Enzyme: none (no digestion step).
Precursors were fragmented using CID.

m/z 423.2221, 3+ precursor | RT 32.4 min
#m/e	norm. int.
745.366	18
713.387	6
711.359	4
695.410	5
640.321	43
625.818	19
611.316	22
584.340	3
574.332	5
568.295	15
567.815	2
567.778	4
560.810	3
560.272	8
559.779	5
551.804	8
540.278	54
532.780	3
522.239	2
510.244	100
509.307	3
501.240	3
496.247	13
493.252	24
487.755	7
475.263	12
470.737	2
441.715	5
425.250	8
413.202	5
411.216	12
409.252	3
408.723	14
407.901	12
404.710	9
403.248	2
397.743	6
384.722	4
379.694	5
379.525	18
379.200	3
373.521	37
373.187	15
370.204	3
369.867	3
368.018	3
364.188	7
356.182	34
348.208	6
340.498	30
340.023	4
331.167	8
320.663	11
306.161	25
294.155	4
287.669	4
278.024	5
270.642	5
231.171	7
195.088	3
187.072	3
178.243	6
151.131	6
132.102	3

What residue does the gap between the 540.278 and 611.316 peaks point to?
With a residue mass of 71.037, alanine (A) matches the gap of 71.038.

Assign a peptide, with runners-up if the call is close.
QPRGAFADGHVL
Chance of being right: 0.99

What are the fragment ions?
y1 at 132.102; y2 at 231.171; y4 at 425.250; y5 at 540.278; y5++ at 270.642; y6 at 611.316; y6++ at 306.161; y7++ at 379.694; b5-NH3 at 493.252; b6-NH3 at 640.321; b6-NH3++ at 320.663; b7-NH3 at 711.359; b7-NH3++ at 356.182; b8-H2O++ at 413.202; b9-H2O++ at 441.715; b10-H2O++ at 510.244; b11-H2O++ at 559.779; b11-NH3++ at 560.272; int AD at 187.072; int GH at 195.088; int GHV at 294.155

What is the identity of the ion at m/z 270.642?
That's y5++ at m/z 270.642, in other words the last 5 residues (DGHVL), charge 2+.

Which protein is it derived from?
Nischarin (NISCH, Q9Y2I1), residues 961 to 972.

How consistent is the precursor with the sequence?
With a calculated m/z of 423.2229, the error comes to -1.9 ppm.

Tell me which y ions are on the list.
y1, y2, y4, y5, y6 and y7.